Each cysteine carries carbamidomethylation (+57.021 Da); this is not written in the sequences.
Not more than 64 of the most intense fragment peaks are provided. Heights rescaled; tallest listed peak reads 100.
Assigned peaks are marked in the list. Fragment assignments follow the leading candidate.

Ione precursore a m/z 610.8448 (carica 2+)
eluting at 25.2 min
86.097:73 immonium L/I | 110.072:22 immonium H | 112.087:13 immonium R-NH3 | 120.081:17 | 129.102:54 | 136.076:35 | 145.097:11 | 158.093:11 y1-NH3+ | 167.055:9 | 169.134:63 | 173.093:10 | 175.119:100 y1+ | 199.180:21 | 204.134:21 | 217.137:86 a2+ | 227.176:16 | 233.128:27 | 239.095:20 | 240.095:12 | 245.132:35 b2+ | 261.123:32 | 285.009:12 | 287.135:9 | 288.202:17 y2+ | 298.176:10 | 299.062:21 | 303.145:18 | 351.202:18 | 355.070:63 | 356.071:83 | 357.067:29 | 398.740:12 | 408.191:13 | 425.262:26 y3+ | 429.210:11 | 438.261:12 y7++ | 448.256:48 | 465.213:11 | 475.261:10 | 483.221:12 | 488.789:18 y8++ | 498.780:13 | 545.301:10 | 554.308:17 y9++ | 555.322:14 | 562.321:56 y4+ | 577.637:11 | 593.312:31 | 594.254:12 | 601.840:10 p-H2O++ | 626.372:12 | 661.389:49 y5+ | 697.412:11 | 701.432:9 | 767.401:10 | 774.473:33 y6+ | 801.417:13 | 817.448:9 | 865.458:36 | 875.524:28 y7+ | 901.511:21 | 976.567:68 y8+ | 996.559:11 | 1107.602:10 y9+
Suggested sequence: IMTTLVHHLR
Match probability: 0.90
Competing matches: YREALLATGAR - 0.05
PTMs: none
Calculated mass: 1219.6859 Da
Intensity explained: 42%
Neutral mass: 1219.675 Da

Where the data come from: Species: Frankia alni ACN14a. Experimental condition: strain: ACN14a. Proteolysis was carried out with trypsin. Acquisition was done on Q Exactive.